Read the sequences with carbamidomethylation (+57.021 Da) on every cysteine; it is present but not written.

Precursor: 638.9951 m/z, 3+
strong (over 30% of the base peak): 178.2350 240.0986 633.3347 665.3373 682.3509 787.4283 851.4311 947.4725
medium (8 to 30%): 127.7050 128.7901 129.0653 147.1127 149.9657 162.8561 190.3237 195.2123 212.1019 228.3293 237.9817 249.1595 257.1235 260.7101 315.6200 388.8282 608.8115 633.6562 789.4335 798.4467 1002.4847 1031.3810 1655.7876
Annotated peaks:
y1 147.1127
y6 665.3373
y8 851.4311
b2 257.1235
y8-CH4SO 787.4283
b2-NH3 240.0986
b6-H2O 682.3509
b8-H2O 947.4725
Call: QQQTTLHQVSVSNM[Oxidation]AVK (fairly confident, 90%)
Bond coverage: 4 of 16
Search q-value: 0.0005
Protein match: TOX high mobility group box family member 3-like isoform X1 (LOC113506970, A0A7E5WZG3)
Protein positions: 231-247
Neutral mass: 1913.963 Da

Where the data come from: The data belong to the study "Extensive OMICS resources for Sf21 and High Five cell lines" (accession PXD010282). Organisms in this study: Spodoptera frugiperda and Trichoplusia ni. Sample details: strain: High Five; material: cells; extract: tryptic peptides, high pH reversed-phase prefractionated; method: MaxQuant Andromeda peak list, HCD FTMS. The proteins were cleaved with trypsin. Where isotope peaks gave a fragment's charge, it was converted to its singly charged m/z.